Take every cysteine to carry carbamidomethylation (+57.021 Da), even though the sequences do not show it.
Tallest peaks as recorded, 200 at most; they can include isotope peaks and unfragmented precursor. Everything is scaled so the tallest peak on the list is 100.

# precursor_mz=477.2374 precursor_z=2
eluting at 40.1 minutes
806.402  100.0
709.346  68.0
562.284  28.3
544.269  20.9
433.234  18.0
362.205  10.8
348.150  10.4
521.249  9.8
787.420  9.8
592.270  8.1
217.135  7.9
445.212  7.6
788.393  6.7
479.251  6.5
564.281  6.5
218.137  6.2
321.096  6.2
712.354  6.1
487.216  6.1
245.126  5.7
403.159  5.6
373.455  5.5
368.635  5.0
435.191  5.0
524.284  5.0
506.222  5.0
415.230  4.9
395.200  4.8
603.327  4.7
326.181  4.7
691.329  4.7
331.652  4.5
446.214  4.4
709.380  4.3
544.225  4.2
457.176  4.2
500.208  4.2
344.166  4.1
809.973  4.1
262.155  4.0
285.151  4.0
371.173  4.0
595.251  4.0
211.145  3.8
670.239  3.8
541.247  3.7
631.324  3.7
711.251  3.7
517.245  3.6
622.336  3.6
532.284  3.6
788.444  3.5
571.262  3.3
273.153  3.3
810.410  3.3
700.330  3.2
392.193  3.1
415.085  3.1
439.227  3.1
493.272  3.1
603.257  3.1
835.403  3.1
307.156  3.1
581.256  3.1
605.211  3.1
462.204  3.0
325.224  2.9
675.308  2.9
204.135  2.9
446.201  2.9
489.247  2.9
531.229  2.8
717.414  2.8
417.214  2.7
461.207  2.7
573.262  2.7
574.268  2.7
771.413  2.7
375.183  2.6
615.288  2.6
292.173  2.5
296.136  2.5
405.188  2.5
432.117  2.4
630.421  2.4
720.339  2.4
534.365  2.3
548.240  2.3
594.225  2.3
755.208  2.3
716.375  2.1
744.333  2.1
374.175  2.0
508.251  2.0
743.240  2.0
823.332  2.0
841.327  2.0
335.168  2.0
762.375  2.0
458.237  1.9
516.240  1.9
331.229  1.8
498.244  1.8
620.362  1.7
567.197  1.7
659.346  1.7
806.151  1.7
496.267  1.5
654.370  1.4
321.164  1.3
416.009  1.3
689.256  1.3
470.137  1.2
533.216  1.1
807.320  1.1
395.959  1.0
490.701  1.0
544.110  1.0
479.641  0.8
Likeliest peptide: FPFEAASGK (very high, 99%)
Mass error: -5.4 ppm | Explained intensity: 50% | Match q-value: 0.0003 | Protein match: TonB-dependent outer membrane receptor (CCNA_01034, A0A0H3C8G9) | Species: Caulobacter vibrioides | Peptide ends: one end was not made by the enzyme | Order not shown by the fragments: A6-S7, G8-K9
Peaks accounted for:
mz,ion
204.14,y2
362.21,y4
433.23,y5
562.28,y6
709.35,y7
806.40,y8
245.13,b2
392.19,b3
521.25,b4
592.27,b5
273.15,y3-H2O
415.23,y5-H2O
544.27,y6-H2O
691.33,y7-H2O
788.39,y8-H2O
395.20,y8-NH3^2
574.27,b5-H2O
217.14,a2
564.28,a5
516.24,internal-PFEAA

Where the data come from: The specimen is from Caulobacter vibrioides NA1000. Sample conditions: strain: NA1000; material: whole cells. Peptides were generated by digestion with trypsin. Acquired on timsTOF Pro.